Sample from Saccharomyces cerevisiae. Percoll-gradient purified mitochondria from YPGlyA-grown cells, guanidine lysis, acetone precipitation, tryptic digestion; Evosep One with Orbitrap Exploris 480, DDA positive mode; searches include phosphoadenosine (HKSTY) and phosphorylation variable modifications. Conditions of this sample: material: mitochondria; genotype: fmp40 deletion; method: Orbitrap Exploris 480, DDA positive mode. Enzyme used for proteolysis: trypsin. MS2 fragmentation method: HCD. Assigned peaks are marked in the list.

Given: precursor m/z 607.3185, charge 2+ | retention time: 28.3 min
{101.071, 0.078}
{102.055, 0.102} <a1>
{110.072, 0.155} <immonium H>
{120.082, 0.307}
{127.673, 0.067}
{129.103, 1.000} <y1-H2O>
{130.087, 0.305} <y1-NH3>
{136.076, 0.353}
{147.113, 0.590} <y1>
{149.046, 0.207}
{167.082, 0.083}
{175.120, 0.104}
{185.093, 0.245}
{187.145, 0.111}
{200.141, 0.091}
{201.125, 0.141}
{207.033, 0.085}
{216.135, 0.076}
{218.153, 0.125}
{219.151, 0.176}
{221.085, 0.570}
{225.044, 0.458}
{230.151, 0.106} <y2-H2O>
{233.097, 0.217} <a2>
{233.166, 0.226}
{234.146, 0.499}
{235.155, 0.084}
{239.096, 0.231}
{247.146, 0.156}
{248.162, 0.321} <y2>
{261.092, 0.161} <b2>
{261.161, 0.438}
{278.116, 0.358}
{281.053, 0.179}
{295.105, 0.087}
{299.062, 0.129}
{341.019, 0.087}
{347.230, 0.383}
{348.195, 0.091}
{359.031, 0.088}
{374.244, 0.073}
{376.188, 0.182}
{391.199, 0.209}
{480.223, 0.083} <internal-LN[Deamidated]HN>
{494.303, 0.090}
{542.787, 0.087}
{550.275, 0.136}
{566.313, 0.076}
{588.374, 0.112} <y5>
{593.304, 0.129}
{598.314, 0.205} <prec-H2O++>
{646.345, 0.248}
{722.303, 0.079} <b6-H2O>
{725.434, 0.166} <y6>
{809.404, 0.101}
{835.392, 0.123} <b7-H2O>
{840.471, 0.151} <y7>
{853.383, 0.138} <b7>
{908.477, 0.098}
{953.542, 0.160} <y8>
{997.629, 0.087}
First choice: EMLN[Deamidated]HNLITK, 99%
Mods: deamidation on N4
Elemental formula: C52H88N14O17S
Calculated mass: 1212.6173 Da
Error: +4.3 ppm
Intensity explained: 35%
Bond coverage: 7 of 9
Protein: Succinate--CoA ligase [ADP-forming] subunit beta, mitochondrial (LSC2, P53312)
Position in protein: 112-121
Taxon: Saccharomyces cerevisiae